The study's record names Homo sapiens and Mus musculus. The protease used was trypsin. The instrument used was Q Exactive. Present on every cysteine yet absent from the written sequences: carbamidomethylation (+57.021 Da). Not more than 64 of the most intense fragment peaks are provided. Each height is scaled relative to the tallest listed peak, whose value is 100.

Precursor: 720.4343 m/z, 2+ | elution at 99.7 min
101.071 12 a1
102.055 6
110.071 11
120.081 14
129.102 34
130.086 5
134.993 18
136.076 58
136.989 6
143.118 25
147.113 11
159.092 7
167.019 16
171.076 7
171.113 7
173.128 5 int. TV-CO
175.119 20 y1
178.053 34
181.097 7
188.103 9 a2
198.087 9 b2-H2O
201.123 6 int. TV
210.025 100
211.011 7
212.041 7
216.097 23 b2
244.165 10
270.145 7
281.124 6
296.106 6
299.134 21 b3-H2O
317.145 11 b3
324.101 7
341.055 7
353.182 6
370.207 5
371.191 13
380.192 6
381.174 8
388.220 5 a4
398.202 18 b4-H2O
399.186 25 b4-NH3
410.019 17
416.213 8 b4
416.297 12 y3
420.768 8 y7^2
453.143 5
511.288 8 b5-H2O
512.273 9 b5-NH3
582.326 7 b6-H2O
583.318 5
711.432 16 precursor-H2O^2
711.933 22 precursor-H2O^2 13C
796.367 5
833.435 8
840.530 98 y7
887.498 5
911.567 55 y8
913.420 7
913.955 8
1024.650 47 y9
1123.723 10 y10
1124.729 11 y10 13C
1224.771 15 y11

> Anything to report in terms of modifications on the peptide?
No.

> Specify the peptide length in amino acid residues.
The peptide is 13 residues long.

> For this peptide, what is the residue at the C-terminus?
Arginine (R)

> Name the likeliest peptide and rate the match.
{"QSTVLAPVIDLKR": 0.99}

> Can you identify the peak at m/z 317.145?
m/z 317.145, ion b3, the first 3 residues (QST), charge 1+.

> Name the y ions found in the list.
y1, y3, y7, y8, y9, y10 and y11.